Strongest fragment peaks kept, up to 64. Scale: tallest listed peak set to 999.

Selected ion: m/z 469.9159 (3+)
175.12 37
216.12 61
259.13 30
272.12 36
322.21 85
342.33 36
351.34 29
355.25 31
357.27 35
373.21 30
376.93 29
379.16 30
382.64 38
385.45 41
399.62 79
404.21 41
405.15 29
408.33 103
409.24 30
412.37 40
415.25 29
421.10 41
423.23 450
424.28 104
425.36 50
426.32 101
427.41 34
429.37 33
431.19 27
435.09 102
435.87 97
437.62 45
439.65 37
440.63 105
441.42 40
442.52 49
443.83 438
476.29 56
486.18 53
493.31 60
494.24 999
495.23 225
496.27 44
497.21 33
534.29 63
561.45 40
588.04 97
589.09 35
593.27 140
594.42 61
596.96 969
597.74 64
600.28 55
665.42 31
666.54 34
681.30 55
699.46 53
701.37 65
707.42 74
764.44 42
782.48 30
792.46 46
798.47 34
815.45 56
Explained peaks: 175.12: y1 | 322.21: y2 | 423.23: y3 | 494.24: y4 | 593.27: y5 | 707.42: y6 | 596.96: y10²⁺ | 216.12: b2 | 701.37: b6 | 815.45: b7 | 408.33: b7²⁺ | 493.31: b9²⁺ | 476.29: y4-H2O | 588.04: y10-H2O²⁺ | 426.32: b4-NH3 | 259.13: a3 | 424.28: y3 isotope | 427.41: b4-NH3 isotope | 495.23: y4 isotope | 594.42: y5 isotope
Assignment: SKAREENVATFR
Conf.: firm
Modified residues: none
Molecular formula: C59H98N20O20
Theoretical neutral mass: 1406.7266 Da
Bond coverage: 7 of 11
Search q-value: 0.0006
Protein: Neurexin-3 (Nrxn3, Q07310)
Location: 255-266
Taxon: Rattus norvegicus
Observed mass: 1406.726 Da
Order not fixed by the main ion series: S1-K2, A3-E6

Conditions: Species listed for the study: Mus musculus and Rattus norvegicus. Experimental condition: material: brain membrane fraction; treatment: affinity purification with anti-NRX1-3; method: Orbitrap Elite, CID top10. The digesting enzyme was trypsin. MS2 resolution: low (0.5 m/z tolerance).